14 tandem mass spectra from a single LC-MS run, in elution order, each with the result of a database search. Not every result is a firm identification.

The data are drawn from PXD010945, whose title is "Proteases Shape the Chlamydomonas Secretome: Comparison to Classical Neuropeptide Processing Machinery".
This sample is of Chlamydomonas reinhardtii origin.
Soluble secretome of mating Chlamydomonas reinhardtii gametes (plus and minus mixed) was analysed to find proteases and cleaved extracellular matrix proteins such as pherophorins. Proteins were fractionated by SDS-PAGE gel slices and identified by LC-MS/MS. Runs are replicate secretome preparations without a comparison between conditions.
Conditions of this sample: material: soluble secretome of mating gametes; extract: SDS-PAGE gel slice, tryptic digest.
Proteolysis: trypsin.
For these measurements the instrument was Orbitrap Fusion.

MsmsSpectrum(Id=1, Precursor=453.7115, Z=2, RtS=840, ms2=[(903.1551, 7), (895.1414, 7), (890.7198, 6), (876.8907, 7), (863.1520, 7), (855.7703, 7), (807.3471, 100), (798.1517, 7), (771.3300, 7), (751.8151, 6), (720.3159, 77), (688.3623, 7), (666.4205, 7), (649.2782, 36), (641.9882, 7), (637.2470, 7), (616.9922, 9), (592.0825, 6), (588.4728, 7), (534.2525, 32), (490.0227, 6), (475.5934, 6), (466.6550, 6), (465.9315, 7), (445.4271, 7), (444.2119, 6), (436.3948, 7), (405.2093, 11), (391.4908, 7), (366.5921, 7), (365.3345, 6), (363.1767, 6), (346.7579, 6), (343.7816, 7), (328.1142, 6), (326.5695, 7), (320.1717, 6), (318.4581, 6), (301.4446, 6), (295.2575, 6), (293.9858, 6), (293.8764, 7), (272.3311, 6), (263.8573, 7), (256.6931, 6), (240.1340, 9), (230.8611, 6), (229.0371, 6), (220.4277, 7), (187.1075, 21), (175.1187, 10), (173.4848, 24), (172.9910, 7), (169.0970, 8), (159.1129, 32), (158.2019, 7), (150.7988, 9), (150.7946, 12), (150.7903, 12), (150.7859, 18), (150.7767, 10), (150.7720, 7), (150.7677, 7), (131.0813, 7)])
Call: none found

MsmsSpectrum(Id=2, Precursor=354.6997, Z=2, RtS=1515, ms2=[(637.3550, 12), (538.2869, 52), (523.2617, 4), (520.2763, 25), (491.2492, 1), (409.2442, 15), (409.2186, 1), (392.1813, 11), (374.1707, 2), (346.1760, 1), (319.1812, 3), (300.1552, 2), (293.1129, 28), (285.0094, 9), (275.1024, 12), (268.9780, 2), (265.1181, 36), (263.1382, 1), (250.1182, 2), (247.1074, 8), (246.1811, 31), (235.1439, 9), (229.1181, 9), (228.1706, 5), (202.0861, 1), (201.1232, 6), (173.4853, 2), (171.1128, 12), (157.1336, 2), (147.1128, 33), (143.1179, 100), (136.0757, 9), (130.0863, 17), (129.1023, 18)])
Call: no peptide assigned

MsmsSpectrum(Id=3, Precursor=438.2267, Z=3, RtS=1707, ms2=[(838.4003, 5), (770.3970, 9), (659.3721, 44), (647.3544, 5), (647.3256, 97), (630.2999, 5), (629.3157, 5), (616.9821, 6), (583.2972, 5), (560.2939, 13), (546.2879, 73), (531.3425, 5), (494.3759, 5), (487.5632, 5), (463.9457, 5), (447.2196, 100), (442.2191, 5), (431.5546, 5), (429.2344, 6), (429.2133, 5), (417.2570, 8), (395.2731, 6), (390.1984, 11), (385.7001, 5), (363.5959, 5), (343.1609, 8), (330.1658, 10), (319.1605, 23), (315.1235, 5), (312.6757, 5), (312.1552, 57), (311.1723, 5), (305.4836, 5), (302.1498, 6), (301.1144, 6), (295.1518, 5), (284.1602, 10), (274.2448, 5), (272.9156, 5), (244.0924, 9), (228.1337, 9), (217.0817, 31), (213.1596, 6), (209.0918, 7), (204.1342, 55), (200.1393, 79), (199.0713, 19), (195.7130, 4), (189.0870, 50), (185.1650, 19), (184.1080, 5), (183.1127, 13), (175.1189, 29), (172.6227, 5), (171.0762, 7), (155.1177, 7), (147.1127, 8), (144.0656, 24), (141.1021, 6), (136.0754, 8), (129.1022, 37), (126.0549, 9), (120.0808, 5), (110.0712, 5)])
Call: none found

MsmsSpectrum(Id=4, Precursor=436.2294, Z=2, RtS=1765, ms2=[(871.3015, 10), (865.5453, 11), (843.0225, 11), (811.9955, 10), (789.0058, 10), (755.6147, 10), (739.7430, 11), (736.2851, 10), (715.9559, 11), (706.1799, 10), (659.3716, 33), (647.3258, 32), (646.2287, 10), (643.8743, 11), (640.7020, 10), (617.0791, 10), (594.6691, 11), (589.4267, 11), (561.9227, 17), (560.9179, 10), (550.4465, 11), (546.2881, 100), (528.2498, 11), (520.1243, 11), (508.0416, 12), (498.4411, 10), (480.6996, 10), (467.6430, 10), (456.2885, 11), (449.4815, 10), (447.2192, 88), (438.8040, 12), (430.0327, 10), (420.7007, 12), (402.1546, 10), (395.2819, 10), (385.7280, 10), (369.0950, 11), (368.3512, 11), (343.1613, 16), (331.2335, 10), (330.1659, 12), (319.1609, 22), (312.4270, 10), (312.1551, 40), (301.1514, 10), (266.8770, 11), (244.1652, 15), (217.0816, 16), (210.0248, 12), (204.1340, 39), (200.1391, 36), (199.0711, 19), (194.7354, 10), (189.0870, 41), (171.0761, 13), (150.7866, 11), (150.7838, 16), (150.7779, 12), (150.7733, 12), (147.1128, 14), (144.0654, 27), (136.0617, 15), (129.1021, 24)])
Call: no peptide assigned

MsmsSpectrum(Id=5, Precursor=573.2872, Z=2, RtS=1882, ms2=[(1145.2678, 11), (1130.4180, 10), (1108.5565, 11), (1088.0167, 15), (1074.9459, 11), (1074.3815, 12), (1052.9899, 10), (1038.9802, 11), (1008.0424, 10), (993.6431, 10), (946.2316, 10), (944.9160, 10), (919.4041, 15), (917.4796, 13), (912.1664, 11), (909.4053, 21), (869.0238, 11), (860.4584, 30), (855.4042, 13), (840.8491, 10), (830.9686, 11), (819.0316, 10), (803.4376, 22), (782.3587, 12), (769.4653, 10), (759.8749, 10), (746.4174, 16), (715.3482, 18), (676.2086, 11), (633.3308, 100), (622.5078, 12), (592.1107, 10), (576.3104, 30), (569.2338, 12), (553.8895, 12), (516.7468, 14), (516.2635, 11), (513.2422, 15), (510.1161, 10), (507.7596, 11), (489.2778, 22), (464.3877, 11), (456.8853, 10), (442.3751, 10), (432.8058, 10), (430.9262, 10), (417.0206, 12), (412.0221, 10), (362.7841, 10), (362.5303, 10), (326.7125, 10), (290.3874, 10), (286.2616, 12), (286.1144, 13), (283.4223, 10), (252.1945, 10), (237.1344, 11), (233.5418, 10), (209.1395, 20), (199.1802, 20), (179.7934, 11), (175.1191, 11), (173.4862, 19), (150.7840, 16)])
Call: none found

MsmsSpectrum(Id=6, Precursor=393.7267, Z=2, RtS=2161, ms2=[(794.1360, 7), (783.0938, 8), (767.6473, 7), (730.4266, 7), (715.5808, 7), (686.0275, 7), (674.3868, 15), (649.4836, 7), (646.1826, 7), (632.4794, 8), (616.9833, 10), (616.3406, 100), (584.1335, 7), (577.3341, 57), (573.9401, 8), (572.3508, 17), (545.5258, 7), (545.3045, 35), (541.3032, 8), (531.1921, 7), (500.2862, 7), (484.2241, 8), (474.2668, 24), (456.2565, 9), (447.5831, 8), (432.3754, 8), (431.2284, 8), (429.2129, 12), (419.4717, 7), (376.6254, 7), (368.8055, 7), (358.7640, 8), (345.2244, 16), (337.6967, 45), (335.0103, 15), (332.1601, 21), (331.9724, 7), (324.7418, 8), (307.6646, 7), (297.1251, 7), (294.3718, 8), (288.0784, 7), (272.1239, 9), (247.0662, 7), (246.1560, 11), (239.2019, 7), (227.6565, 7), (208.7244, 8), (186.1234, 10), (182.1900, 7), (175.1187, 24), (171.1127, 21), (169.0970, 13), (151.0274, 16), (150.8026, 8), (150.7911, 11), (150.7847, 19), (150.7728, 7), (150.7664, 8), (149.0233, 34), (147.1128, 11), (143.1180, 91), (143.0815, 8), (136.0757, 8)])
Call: GIAAEVAR, 0.95
Precursor mass error: -0.9 ppm
Explained intensity: 37%
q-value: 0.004
Peaks accounted for:
143.1180,a2
171.1127,b2
175.1187,y1
246.1560,y2
272.1239,internal AAE
345.2244,y3
456.2565,y4-H2O
474.2668,y4
541.3032,b6
545.3045,y5
616.3406,y6

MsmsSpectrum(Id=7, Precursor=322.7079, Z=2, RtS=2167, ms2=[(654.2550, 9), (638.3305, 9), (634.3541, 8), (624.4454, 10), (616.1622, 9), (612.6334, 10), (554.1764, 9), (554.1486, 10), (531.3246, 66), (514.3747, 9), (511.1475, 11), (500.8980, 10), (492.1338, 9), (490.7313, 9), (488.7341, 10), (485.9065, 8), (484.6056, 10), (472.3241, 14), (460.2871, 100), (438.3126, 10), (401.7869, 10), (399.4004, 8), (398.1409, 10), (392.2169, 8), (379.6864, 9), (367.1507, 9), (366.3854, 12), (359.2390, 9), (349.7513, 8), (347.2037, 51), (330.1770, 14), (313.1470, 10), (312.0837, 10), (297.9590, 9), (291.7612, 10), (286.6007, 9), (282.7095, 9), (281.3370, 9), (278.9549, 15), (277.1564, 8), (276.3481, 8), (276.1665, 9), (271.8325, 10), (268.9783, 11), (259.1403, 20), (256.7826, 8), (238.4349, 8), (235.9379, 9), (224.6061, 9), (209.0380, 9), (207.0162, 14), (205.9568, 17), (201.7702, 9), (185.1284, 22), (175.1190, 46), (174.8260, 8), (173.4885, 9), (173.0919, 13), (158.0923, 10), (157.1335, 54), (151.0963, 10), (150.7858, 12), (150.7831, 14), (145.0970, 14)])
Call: no confident match

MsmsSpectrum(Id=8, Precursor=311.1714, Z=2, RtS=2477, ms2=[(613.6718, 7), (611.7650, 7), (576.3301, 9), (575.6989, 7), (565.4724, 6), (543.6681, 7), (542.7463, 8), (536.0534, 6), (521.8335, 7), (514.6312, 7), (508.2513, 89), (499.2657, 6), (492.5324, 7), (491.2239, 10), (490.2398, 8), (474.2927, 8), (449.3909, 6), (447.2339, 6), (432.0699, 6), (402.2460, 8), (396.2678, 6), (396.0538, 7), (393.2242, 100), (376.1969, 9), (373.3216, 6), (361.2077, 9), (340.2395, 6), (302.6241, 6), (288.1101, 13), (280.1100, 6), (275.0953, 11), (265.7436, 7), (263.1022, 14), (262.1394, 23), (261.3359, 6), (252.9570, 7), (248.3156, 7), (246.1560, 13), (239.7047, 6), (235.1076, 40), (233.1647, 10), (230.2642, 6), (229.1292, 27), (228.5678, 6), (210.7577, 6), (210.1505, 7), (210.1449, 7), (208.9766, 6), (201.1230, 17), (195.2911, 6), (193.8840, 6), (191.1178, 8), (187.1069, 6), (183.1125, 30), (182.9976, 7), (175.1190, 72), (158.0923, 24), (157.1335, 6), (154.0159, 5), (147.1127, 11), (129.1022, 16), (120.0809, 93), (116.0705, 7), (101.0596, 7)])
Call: not identified

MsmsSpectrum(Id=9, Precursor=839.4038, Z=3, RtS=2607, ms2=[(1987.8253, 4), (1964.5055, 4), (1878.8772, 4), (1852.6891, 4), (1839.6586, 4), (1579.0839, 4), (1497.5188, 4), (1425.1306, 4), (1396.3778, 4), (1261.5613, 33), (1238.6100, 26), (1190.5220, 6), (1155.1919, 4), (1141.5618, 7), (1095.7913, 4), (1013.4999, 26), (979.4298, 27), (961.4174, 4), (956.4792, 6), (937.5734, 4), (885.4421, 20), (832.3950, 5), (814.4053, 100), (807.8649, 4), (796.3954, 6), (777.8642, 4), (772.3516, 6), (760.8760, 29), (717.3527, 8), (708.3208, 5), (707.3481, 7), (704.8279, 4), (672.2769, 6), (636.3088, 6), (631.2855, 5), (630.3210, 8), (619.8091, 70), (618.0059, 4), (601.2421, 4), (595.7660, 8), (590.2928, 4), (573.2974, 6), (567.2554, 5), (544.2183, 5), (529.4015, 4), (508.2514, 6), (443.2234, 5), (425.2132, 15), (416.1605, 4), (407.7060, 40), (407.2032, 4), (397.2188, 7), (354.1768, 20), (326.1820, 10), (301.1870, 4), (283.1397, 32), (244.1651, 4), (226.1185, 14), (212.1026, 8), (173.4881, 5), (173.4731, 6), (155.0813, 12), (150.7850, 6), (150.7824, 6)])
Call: not identified

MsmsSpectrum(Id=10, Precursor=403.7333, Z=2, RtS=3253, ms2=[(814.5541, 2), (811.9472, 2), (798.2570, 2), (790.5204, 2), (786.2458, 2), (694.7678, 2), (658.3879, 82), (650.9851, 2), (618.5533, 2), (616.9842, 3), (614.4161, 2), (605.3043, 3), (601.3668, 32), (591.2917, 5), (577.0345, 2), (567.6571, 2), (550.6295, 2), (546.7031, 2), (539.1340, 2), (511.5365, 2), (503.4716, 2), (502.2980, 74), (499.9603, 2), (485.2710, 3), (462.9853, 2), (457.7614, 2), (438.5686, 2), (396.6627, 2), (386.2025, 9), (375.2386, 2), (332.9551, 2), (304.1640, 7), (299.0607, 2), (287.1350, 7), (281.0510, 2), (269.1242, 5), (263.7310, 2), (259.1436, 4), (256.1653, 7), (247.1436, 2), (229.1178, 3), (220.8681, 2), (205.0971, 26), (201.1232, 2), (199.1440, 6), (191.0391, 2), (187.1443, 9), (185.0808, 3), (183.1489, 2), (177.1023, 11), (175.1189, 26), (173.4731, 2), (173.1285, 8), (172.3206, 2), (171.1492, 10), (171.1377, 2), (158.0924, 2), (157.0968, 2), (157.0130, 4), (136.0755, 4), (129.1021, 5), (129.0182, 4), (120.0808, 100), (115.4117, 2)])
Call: no peptide assigned

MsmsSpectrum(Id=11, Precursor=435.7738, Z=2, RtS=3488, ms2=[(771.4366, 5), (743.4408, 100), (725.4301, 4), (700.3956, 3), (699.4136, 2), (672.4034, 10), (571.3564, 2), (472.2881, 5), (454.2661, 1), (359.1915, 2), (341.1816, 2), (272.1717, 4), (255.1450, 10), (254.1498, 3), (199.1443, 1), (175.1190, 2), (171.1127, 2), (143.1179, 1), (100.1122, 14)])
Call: unassigned

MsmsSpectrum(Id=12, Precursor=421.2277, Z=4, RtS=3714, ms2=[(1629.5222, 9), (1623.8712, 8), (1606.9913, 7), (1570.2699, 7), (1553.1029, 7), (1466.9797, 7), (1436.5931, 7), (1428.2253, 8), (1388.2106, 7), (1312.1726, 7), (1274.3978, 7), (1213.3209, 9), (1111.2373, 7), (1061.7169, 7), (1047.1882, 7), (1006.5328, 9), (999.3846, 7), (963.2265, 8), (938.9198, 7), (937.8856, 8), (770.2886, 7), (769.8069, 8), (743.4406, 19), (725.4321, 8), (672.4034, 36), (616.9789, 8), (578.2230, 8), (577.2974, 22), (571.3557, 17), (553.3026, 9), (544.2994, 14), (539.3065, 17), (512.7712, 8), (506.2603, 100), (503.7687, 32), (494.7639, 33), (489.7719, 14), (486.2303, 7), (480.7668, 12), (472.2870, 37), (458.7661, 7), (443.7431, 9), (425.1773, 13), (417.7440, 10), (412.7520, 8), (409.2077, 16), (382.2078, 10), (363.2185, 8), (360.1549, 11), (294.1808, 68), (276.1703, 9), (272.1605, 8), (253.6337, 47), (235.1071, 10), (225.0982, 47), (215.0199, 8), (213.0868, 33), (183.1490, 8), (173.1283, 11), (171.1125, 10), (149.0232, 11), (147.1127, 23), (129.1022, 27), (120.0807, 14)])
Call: unassigned

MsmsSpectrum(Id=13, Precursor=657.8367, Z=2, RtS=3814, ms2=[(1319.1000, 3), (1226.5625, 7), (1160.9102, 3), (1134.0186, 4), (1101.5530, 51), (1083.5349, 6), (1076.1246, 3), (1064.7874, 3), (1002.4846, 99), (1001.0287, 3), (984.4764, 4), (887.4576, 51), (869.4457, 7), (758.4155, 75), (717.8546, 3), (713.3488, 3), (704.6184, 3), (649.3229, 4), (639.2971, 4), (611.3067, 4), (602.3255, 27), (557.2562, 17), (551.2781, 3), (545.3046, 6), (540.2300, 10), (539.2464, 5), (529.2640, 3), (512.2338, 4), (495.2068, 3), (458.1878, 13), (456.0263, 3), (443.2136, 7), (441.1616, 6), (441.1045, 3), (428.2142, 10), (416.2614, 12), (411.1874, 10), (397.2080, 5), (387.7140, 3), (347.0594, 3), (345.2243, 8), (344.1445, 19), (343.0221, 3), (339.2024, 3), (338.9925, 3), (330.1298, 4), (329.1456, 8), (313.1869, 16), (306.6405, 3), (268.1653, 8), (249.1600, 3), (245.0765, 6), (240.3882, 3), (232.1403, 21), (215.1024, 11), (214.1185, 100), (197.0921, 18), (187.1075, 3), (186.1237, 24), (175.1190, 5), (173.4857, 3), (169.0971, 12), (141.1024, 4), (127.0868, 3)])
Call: no peptide assigned

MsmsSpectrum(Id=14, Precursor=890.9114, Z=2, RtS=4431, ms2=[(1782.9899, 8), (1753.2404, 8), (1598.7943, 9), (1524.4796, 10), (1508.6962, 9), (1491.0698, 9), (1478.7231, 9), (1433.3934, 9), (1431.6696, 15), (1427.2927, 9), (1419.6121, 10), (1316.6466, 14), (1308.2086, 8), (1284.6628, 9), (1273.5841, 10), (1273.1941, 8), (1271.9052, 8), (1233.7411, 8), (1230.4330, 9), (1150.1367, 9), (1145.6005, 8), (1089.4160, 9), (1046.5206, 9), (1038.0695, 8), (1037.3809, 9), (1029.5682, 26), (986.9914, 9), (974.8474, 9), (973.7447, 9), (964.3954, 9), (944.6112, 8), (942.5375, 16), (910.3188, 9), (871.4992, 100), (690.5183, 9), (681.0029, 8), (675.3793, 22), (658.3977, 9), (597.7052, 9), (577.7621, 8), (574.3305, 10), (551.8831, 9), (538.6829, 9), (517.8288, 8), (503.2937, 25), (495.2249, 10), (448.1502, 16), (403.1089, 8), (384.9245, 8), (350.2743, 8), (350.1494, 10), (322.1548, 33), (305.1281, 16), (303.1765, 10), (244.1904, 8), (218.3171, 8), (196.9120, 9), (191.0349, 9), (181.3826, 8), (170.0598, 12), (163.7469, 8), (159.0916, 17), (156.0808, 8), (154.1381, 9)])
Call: no peptide assigned